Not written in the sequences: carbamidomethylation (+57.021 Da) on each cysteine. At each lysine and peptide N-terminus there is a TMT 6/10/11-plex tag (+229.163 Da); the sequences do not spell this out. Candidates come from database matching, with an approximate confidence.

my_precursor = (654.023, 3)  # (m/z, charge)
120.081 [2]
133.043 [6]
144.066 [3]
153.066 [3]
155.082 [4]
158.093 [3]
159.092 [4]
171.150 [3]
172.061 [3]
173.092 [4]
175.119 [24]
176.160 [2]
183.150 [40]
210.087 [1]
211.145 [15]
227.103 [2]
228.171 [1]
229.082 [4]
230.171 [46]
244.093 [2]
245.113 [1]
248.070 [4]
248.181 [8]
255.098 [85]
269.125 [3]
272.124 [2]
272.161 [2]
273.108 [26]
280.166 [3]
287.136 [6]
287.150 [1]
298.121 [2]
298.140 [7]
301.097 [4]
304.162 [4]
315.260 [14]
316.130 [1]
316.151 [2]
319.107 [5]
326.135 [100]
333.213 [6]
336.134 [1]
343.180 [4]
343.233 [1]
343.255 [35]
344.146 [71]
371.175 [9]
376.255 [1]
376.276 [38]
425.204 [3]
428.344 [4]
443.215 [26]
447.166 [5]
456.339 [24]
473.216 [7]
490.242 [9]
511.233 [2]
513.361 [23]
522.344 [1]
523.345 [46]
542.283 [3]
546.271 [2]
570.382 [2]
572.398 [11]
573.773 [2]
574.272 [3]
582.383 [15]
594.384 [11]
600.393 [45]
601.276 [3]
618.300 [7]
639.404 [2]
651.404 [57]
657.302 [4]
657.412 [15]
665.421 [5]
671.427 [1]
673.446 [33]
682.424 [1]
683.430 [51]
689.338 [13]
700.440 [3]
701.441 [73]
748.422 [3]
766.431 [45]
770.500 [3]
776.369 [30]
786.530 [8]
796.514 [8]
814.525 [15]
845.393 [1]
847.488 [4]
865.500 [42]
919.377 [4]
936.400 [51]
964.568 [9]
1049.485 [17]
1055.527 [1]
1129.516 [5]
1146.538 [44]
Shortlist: {"LLGSTIPLCSAQWER": 0.99}
PTMs: only the fixed ones; Theoretical neutral mass: 1959.0451 Da; Stretches of unproven order: none
Annotation: 133.043 [imm C(cam)], 158.093 [y1-NH3+], 159.092 [imm W], 175.119 [y1+], 230.171 [tag ion], 287.136 [y2-NH3+], 301.097 [int. CSA-H2O], 304.162 [y2+], 315.260 [a1+], 319.107 [int. CSA], 343.255 [b1+], 371.175 [int. PLC], 428.344 [a2+], 447.166 [int. CSAQ], 456.339 [b2+], 473.216 [y3-NH3+], 490.242 [y3+], 513.361 [b3+], 572.398 [a4+], 573.773 [y9++], 582.383 [b4-H2O+], 600.393 [b4+], 601.276 [y4-NH3+], 618.300 [y4+], 657.302 [int. PLCSAQ], 673.446 [a5+], 683.430 [b5-H2O+], 689.338 [y5+], 701.441 [b5+], 776.369 [y6+], 786.530 [a6+], 796.514 [b6-H2O+], 814.525 [b6+], 919.377 [y7-NH3+], 936.400 [y7+], 1049.485 [y8+], 1129.516 [y9-NH3+], 1146.538 [y9+]

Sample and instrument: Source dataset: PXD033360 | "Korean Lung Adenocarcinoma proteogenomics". Sampled organism(s): Homo sapiens. Experimental condition: material: lung tissue; clinical group: never-smoker lung adenocarcinoma without EGFR or ALK alteration; extract: tryptic peptides, high-pH reversed-phase fraction, global proteome; fraction: 21. Digested with trypsin. Instrument and fragmentation method: Q Exactive, HCD.